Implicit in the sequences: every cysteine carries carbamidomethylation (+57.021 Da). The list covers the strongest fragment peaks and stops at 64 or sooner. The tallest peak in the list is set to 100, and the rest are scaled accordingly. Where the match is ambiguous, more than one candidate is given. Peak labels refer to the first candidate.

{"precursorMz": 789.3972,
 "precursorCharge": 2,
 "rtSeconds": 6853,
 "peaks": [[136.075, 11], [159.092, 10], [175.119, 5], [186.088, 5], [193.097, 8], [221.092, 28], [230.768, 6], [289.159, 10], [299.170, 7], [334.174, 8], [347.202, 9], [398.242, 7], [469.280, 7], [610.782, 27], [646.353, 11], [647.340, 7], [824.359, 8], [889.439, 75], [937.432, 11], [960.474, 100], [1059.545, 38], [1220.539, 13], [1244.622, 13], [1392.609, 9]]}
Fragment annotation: y1 at 175.119, y3 at 347.202, y6 at 646.353, y9 at 889.439, y10 at 960.474, y11 at 1059.545, y13 at 1244.622, b2 at 221.092, b3 at 334.174, a2 at 193.097, GQ internal at 186.088, LGQ internal at 299.170, LGQV internal at 398.242, imm Y at 136.075
Putative peptide: GYLGQVAGADVAEATR (confidence 99%)
Modified residues: none
Molecular formula: C67H108N20O24
Precursor error: -3.0 ppm
Intensity explained: 75%
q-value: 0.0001
Protein: glyceraldehyde-3-phosphate dehydrogenase (phosphorylating) (THAPSDRAFT_28239, B8C246)
Further peaks fit a co-eluting peptide: WGDPADLQDYEGGR/2 at m/z 789.85, with y3 at 289.159, y7 at 824.359, y8 at 937.432, y13 at 1392.609

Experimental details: Experimental condition: organism: Thalassiosira pseudonana; strain: CCMP1335; material: whole cells; treatment: zinc added (no cobalt); time: log phase; medium: EDTA-buffered trace metal seawater medium. Enzyme: trypsin. Note that the instrument was Q Exactive.